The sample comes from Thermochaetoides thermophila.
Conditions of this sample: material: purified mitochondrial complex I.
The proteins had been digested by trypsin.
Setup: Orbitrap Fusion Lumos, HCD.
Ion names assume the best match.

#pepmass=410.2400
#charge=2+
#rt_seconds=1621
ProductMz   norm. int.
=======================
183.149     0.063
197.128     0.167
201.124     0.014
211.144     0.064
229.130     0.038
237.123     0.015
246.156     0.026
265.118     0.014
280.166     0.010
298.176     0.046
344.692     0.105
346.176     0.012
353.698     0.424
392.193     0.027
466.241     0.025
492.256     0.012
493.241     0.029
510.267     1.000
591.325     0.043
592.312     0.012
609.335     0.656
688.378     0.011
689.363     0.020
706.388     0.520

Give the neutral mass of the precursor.
Subtract 1.00728 from the m/z and multiply the result by 2: 818.465 Da.

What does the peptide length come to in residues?
Peptide length = 7 residues.

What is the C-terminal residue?
R, that is, arginine.

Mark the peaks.
a2 183.15, internal PV 197.13, internal VT 201.12, b2 211.14, y2-NH3 229.13, internal TY-CO 237.12, y2 246.16, internal TY 265.12, internal PVT-H2O 280.17, internal PVT 298.18, y6-H2O^2 344.69, y6^2 353.70, y3-NH3 392.19, y4-H2O 492.26, y4-NH3 493.24, y4 510.27, y5-H2O 591.33, y5-NH3 592.31, y5 609.34, y6-H2O 688.38, y6-NH3 689.36, y6 706.39

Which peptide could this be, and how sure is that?
  IPVTYAR (prob. 98%)

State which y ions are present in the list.
y2, y4, y5 and y6.